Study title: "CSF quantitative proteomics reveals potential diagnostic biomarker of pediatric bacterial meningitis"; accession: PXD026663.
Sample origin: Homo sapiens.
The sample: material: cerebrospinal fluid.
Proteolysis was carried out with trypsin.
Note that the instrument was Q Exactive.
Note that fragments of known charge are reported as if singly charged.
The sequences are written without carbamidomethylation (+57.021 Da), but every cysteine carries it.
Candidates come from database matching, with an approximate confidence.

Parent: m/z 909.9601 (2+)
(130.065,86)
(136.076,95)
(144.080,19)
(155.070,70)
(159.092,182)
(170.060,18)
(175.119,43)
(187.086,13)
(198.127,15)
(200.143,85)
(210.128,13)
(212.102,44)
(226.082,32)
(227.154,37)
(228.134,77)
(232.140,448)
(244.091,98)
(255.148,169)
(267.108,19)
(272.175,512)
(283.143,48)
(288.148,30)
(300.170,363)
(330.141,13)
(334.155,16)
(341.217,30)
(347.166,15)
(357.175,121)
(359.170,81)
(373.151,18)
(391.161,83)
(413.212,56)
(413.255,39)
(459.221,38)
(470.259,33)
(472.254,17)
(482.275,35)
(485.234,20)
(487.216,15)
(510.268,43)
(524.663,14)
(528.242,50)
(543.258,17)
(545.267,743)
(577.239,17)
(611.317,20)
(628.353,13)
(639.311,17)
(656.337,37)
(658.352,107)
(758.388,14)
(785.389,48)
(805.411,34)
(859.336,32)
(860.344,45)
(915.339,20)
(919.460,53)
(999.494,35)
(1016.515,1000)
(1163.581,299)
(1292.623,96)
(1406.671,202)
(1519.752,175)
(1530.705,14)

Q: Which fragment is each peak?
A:
175.119: y1
232.140: y2
347.166: y3
545.267: y5
658.352: y6
805.411: y7
919.460: y8
1016.515: y9
1163.581: y10
1292.623: y11
1406.671: y12
1519.752: y13
300.170: b2
413.255: b3
656.337: b5
330.141: y3-NH3
528.242: y5-NH3
999.494: y9-NH3
510.268: b4-NH3
639.311: b5-NH3
785.389: b6-H2O
272.175: a2
212.102: int(PN)
226.082: int(NE-H2O)
228.134: int(LN)
244.091: int(NE)
341.217: int(LLN)
357.175: int(LNE)
359.170: int(FPN)
373.151: int(NEF-H2O)
391.161: int(NEF)
470.259: int(LLNE)
472.254: int(PNFI)
159.092: imm. W

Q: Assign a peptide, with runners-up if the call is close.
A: WLLNEFPNFIPTDGR
How sure: almost certain
Runners-up: none in contention